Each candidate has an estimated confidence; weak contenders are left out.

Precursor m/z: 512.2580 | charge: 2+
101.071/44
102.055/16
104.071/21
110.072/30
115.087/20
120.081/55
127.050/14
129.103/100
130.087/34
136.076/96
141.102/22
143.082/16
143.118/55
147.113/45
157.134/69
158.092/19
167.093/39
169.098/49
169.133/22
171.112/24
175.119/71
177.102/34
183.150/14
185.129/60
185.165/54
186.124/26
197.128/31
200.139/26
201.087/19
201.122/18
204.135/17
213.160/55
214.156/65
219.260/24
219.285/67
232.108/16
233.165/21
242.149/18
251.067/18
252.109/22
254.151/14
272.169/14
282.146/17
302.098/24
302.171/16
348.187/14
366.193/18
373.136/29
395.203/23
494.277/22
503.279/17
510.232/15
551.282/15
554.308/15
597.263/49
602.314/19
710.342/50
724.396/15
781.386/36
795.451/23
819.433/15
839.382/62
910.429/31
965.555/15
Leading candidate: LAELSD[Carbamidomethyl]YR
Chance of being right: 45%
Alternative assignments: something unlisted (55%)
Measured neutral mass: 1022.501 Da
Fragment ions: 102.06: immonium E; 136.08: immonium Y; 157.13: a2; 158.09: y1-17; 175.12: y1; 185.13: b2; 510.23: y3; 597.26: y4; 710.34: y5; 839.38: y6; 910.43: y7

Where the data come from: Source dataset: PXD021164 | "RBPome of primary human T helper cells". The sample was obtained from Homo sapiens. The study maps RNA-binding proteins (the RBPome) of primary T helper cells by UV crosslinking followed by oligo-dT RNA interactome capture and orthogonal organic phase separation. This human RNA interactome capture subset compares UV-crosslinked with non-crosslinked CD4+ T cell blasts cultured under TH0 conditions from separate donors, plus one induced regulatory T cell sample. Sample conditions: material: CD4+ T helper cells (TH0 culture); treatment: UV crosslinking; extract: oligo-dT RNA interactome capture eluate, RNase treated. Peptides were produced with trypsin as the protease. Spectra were acquired by HCD fragmentation; the instrument was Q Exactive HF.